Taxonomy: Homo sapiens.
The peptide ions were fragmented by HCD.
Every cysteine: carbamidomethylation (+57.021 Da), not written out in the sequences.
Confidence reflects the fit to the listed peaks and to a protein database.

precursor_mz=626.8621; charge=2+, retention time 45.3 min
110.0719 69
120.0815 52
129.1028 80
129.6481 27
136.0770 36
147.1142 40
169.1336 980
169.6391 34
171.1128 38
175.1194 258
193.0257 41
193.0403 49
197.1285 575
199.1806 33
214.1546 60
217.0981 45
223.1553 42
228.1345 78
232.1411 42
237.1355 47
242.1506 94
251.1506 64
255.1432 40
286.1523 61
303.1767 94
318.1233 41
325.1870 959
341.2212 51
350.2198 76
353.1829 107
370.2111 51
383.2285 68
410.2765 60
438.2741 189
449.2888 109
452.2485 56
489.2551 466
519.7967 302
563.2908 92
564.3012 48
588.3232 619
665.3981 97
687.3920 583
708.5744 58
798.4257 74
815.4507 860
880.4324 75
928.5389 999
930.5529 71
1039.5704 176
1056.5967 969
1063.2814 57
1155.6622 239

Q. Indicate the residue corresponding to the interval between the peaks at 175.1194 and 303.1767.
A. Gap: 128.0573 | Match: glutamine (Q) | Residue mass: 128.0586

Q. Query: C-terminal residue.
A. R (arginine).

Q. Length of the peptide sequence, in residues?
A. It has 10 residues.

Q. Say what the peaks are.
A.
m/z 175.1194: y1 +R
m/z 303.1767: y2 +Q
m/z 489.2551: y3 +W
m/z 588.3232: y4 +V
m/z 687.3920: y5 +V
m/z 815.4507: y6 +Q
m/z 928.5389: y7 +L
m/z 1056.5967: y8 +Q
m/z 1155.6622: y9 +V
m/z 197.1285: b2 +PV
m/z 325.1870: b3 +Q
m/z 438.2741: b4 +L
m/z 665.3981: b6 +QV
m/z 286.1523: y2-NH3
m/z 798.4257: y6-NH3
m/z 1039.5704: y8-NH3
m/z 169.1336: a2
m/z 410.2765: a4
m/z 214.1546: int QL-CO
m/z 228.1345: int VQ
m/z 242.1506: int QL
m/z 341.2212: int VQL
m/z 370.2111: int QLQ

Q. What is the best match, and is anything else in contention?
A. PVQLQVVWQR - secure

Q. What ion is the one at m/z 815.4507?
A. m/z 815.4507 represents y6, namely the last 6 residues (QVVWQR), charge 1+.

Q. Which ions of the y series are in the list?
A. y1, y2, y3, y4, y5, y6, y7, y8 and y9.

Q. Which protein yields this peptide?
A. Exosome complex component 10 (EXOSC10, Q01780), residues 463 to 472.

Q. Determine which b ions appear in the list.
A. b2, b3, b4 and b6.